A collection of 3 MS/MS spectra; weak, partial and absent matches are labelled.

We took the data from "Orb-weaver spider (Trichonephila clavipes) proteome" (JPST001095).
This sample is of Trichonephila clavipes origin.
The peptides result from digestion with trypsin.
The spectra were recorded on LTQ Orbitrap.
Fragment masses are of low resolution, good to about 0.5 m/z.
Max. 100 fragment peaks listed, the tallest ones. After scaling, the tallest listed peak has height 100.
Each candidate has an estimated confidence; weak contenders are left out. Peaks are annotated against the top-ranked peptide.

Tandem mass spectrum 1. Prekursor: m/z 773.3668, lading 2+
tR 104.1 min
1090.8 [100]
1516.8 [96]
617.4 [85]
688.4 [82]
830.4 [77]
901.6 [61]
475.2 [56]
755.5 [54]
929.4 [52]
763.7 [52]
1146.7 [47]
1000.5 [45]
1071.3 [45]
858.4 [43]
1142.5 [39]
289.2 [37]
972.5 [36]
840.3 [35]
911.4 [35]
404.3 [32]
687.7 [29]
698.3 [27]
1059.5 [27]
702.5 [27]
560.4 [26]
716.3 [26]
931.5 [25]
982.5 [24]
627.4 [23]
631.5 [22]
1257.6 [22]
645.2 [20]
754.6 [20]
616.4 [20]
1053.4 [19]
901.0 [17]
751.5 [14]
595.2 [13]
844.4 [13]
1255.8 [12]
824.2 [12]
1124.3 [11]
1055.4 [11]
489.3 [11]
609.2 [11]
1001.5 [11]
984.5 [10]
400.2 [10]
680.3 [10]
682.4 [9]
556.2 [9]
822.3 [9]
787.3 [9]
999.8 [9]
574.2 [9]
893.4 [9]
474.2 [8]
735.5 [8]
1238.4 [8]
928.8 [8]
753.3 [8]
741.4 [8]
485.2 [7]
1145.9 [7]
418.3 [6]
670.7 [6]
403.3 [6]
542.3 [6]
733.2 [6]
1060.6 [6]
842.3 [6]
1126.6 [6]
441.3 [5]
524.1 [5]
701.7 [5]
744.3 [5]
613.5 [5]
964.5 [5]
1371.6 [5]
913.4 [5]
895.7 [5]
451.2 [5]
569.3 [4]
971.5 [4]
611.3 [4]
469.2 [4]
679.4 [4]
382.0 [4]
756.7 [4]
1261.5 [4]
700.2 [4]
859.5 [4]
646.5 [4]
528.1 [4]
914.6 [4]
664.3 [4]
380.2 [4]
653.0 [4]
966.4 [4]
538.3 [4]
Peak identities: 289.2 y3; 380.2 y9^2+; 400.2 b5; 404.3 y4; 451.2 y11^2+; 469.2 b6-18; 475.2 y5; 556.2 b7-18; 574.2 b7; 617.4 y7; 627.4 b8-18; 631.5 y15^2+; 645.2 b8; 679.4 y17-18^2+; 688.4 y8; 698.3 b9-18; 716.3 b9; 741.4 y9-18; 787.3 b10; 830.4 y10; 858.4 b11; 859.5 b11 isotope; 901.6 y11; 929.4 b12; 972.5 y12; 982.5 b13-18; 1000.5 b13; 1001.5 b13 isotope; 1059.5 y13; 1060.6 y13 isotope; 1142.5 b15; 1146.7 y14; 1257.6 b16; 1371.6 b18
Matches: {"GLGGDSSAAAAAAAAN[Deamidated]GGR": "99%"}
Modifications: deamidation on N16 | Source protein: Major ampullate spidroin 3B variant 1 (MaSp3B1, A0A8X6WL15)

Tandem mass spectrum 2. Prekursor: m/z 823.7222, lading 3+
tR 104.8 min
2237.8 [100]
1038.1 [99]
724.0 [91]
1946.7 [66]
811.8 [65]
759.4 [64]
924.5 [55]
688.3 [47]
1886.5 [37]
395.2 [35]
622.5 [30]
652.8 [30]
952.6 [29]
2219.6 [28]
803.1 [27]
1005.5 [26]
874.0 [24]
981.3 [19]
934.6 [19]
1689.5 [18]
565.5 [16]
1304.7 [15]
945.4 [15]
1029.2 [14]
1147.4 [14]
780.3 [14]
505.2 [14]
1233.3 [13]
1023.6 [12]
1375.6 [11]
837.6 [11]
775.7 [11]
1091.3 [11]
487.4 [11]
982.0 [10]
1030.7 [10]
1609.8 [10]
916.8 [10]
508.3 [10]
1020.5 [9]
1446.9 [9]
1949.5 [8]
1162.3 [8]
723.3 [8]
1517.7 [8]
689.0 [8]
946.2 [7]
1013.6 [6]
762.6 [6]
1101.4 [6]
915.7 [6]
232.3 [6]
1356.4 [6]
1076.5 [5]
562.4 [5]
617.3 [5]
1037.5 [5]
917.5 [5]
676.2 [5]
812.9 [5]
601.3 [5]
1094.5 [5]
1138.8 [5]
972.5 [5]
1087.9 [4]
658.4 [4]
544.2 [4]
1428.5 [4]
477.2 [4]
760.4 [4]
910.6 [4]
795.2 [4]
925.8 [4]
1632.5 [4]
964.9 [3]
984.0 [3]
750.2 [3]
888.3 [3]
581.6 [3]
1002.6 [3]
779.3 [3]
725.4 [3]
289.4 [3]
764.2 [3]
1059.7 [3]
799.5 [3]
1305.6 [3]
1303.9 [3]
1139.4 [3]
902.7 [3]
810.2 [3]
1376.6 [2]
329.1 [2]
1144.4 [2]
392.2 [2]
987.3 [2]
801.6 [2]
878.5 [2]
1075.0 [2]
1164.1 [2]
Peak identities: 232.3 y2; 392.2 b5; 395.2 y3; 487.4 b6-18; 505.2 b6; 508.3 y4; 544.2 b7-18; 562.4 b7; 565.5 y5; 601.3 b8-18; 652.8 b17^2+; 658.4 b9-18; 676.2 b9; 688.3 b18^2+; 724.0 b19^2+; 759.4 b20^2+; 874.0 b23^2+; 878.5 b11; 924.5 y21^2+; 982.0 y23^2+; 1002.6 b13-18; 1020.5 b13; 1038.1 y24^2+; 1091.3 b14; 1147.4 b28^2+; 1162.3 b15; 1233.3 b16; 1304.7 b17; 1375.6 b18; 1446.9 b19; 1517.7 b20; 1689.5 b22
Matches: {"GGYGGLGGGSDAAAAAAAAADGGRGLYGR picked at isotope +2": "99%"}
Modifications: none | Source protein: Major ampullate spidroin 3B variant 1 (MaSp3B1, A0A8X6WL15)

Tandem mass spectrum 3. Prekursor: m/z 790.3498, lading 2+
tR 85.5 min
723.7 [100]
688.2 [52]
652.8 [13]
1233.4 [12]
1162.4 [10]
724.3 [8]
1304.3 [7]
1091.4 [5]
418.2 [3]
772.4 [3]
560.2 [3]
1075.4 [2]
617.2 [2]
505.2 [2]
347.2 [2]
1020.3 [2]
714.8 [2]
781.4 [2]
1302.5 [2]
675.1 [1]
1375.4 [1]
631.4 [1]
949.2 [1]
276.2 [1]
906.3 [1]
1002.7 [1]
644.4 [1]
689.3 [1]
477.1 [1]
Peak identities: 347.2 y4; 418.2 y5; 505.2 b6; 560.2 y7; 1020.3 b13; 1075.4 y14; 1091.4 b14; 1162.4 b15; 1233.4 b16; 1304.3 b17
Matches: {"GGYGGLGGGSDAAAAAAAAD": "45%", "GGYGGIGGGSDAAAAAAAAD": "45%"}